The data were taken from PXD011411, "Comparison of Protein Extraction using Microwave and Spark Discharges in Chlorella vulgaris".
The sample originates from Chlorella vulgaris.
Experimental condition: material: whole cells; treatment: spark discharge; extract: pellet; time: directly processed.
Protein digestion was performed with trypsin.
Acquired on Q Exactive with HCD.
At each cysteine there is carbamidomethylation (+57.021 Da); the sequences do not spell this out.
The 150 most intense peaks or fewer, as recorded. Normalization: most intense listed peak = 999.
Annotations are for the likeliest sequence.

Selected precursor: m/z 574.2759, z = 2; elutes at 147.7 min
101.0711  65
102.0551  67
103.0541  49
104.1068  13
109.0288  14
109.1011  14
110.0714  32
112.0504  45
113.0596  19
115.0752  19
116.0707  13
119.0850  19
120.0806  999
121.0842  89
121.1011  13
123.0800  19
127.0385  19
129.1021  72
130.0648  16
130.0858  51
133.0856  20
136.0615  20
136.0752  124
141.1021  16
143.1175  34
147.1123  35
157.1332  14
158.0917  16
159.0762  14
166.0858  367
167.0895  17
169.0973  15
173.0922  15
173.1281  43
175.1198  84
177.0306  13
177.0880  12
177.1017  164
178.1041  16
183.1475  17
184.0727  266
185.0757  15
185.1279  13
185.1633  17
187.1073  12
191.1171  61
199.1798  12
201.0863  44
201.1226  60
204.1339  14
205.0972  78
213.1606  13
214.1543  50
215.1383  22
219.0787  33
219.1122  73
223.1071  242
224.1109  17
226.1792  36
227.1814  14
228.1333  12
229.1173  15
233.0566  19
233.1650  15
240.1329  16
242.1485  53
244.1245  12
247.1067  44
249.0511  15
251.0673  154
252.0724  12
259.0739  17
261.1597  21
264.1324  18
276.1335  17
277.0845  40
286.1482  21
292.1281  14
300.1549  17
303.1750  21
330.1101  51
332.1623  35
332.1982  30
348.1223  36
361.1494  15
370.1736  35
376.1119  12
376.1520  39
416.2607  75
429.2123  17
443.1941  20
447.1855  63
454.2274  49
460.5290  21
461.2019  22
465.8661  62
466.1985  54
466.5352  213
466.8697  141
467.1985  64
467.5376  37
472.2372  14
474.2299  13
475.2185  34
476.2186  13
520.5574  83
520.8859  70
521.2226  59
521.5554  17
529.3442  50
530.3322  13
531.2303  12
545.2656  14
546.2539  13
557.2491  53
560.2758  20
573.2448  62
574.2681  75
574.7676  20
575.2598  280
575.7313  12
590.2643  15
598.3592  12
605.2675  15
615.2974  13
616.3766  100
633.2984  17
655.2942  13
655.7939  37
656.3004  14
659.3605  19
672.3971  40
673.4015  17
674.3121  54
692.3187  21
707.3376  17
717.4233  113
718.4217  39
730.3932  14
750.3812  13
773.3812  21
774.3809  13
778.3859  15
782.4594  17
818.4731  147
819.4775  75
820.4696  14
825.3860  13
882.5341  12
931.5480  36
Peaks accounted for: {"102.0551": "immonium E", "120.0806": "immonium F", "121.0842": "immonium F M+1", "166.0858": "y_1", "167.0895": "y_1 M+1", "201.1226": "a_2", "205.0972": "y_2-H2O", "223.1071": "y_2", "224.1109": "y_2 M+1", "229.1173": "b_2", "276.1335": "int. AFG", "330.1101": "int. EM(ox)A-H2O", "332.1623": "int. M(ox)AL", "332.1982": "int. ALF", "348.1223": "int. EM(ox)A", "370.1736": "y_3", "376.1520": "b_3", "447.1855": "b_4", "461.2019": "int. EM(ox)AL", "560.2758": "b_5", "707.3376": "b_6", "750.3812": "a_7", "778.3859": "b_7"}
Peptide: VEM(ox)ALFAFGF
P(correct): 99%
Modified residues: oxidation on M3; Elemental formula: C56H78N10O14S; Calculated mass: 1146.5420 Da; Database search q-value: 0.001; Termini: one end was not made by the enzyme